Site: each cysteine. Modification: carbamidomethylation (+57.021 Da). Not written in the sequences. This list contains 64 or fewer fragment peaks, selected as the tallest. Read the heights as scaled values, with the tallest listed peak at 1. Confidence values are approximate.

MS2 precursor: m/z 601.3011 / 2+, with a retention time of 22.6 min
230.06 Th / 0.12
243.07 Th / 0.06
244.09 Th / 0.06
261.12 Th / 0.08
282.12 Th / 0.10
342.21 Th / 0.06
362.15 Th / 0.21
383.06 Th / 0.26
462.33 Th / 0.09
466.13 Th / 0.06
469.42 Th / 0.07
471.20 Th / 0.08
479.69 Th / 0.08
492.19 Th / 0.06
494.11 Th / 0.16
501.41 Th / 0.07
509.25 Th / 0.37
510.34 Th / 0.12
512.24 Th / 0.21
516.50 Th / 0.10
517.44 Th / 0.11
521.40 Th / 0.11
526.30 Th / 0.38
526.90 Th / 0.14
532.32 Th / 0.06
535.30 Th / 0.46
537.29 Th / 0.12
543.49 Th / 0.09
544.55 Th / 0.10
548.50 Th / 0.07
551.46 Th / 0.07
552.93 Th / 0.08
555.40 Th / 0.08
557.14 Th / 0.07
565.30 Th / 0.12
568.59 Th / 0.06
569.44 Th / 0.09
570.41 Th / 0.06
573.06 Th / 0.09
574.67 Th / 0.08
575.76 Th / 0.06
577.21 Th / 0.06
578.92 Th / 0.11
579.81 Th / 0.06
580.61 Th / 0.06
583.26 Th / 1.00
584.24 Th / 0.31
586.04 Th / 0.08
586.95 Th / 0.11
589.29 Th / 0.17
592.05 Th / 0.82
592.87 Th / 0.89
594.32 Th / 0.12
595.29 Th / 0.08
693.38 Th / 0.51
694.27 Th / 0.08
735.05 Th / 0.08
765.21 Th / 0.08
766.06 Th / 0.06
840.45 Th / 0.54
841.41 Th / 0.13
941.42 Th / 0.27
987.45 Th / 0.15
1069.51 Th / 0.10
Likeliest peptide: TIGHGQVFTQN
Confidence in the match: 0.99
Could also be: none found
Modified residues: none
Chemical formula: C52H80N16O17
Matched intensity: 38%
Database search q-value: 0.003
Assigned peaks: 243.07 -> y2-H2O, 261.12 -> y2, 362.15 -> y3, 492.19 -> y4-NH3, 509.25 -> y4, 510.34 -> y4 isotope, 535.30 -> b10++, 577.21 -> b6-NH3, 592.05 -> parent-H2O++, 594.32 -> b6, 693.38 -> b7, 694.27 -> b7 isotope, 840.45 -> b8, 841.41 -> b8 isotope, 941.42 -> b9, 987.45 -> y9, 1069.51 -> b10

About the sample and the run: Recorded for this sample: run type: standard; material: synthetic tryptic peptide pool. Acquired on Orbitrap Fusion ETD with CID. The fragment scans are low resolution (about ±0.5 m/z). The sample consists of synthetic peptides.